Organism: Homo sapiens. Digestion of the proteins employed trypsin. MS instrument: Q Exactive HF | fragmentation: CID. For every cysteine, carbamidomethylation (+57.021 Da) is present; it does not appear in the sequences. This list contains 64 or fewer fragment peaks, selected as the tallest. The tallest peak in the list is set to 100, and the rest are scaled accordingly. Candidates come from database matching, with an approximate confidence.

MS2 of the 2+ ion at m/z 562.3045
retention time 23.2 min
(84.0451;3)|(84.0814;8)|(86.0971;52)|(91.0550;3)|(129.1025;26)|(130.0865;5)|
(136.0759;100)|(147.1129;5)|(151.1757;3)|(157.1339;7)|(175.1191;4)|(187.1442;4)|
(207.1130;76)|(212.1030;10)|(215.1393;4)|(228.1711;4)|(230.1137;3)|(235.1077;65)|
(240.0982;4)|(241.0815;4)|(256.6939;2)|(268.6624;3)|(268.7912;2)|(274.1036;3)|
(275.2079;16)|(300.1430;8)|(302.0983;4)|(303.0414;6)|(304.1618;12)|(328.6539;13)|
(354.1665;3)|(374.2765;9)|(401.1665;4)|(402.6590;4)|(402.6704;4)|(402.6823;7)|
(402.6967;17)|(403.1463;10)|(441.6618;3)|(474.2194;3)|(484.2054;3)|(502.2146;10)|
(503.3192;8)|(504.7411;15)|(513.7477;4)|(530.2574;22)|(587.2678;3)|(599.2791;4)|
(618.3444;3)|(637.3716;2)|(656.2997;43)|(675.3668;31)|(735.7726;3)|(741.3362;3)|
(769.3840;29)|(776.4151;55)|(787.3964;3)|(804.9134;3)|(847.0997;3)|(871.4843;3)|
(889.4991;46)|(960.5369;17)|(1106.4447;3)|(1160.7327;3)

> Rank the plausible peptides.
YALTGDEVKK
Match confidence: very high, 99%

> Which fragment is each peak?
84.0451 (E-H2O immonium) | 84.0814 (K-NH3 immonium) | 86.0971 (L/I immonium) | 129.1025 (y1-H2O) | 130.0865 (y1-NH3) | 136.0759 (Y immonium) | 147.1129 (y1) | 187.1442 (int. LT-CO) | 207.1130 (a2) | 215.1393 (int. LT) | 228.1711 (int. VK) | 235.1077 (b2) | 274.1036 (int. TGD) | 275.2079 (y2) | 302.0983 (int. GDE) | 374.2765 (y3) | 401.1665 (int. GDEV) | 403.1463 (int. TGDE) | 503.3192 (y4) | 618.3444 (y5) | 675.3668 (y6) | 776.4151 (y7) | 871.4843 (y8-H2O) | 889.4991 (y8) | 960.5369 (y9)

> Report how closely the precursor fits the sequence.
Since the calculated m/z is 562.3033, the error works out to +2.1 ppm.

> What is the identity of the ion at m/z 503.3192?
m/z 503.3192 corresponds to y4, i.e. the last 4 residues (EVKK), charge 1+.